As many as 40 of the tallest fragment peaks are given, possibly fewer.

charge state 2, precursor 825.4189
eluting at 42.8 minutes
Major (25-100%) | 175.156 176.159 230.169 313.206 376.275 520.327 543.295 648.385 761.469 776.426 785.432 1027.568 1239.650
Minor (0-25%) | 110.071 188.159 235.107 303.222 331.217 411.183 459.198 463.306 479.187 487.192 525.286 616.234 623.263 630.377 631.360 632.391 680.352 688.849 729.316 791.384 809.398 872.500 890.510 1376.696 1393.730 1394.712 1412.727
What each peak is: 376.275 [y1 +K(tmt)]; 463.306 [y2 +S]; 520.327 [y3 +G]; 648.385 [y4 +Q]; 761.469 [y5 +I]; 890.510 [y6 +E]; 1027.568 [y7 +H]; 1239.650 [y9 +PD]; 411.183 [b1 +(tmt)-T(ph)]; 623.263 [b3 +PD]; 630.377 [y4-18]; 631.360 [y4-17]; 872.500 [y6-18]; 525.286 [b3-98]; 791.384 [b5-98]; 776.426 [precursor-98(2+)]; 479.187 [internal PDHE]; 110.071 [imm(H)]; 230.169 [tag ion]
Sequence: (tmt)-T(ph)PDHEIQGSK(tmt)
Conf.: confident
Modified residues: a TMT 6/10/11-plex tag on the N-terminus, phosphorylation on T1 and a TMT 6/10/11-plex tag on K10
Mass error: +0.3 ppm
Backbone bonds with an ion: 8 of 9
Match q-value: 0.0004
Organism: Homo sapiens
Order not shown by the fragments: P2-D3

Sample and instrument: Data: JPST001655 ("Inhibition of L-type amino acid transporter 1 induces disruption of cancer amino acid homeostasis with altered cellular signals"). Material from Homo sapiens was analysed. Conditions of this sample: material: biliary tract cancer cells; strain: KKU-055; time: 30 min; extract: Fe(III)-IMAC phosphopeptide enrichment. The proteins were cleaved with trypsin. Tandem mass spectra were obtained on Q Exactive.